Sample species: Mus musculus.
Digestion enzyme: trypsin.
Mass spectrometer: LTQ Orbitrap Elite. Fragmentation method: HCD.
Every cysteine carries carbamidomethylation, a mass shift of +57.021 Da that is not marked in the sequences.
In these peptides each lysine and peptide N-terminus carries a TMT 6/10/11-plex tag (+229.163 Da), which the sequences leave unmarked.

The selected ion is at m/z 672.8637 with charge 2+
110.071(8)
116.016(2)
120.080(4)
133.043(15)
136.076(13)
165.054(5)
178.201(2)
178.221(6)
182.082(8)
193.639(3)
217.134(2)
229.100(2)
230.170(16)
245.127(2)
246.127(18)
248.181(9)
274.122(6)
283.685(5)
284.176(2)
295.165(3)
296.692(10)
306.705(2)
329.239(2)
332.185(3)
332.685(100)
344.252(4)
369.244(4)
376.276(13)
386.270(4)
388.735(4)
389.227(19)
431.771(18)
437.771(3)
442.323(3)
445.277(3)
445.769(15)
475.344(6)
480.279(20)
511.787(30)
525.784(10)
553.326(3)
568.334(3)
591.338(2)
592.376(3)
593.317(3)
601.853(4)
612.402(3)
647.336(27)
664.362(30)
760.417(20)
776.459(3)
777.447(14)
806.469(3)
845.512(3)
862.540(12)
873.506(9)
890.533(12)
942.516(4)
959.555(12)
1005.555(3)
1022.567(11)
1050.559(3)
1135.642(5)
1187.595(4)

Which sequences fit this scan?
#1 RYDLLCLY [99%]

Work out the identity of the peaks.
133.04 imm(C(cam))
136.08 imm(Y)
182.08 y(1)
230.17 intact tag
295.17 y(2)
386.27 b(1)
389.23 b(4)(2+)
445.77 b(5)(2+)
525.78 b(6)(2+)
647.34 b(3)-NH3
664.36 b(3)
760.42 b(4)-NH3
777.45 b(4)
862.54 a(5)
873.51 b(5)-NH3
890.53 b(5)
1022.57 a(6)
1050.56 b(6)

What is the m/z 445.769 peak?
The ion at m/z 445.769 is b(5)(2+), corresponding to the first 5 residues (RYDLL), charge 2+.

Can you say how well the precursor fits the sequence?
The error is +1.3 ppm, given a calculated m/z of 672.8628.

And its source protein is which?
Calsequestrin-2 (Casq2, O09161), residues 48 to 55.

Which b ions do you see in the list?
b1, b3, b4, b5 and b6.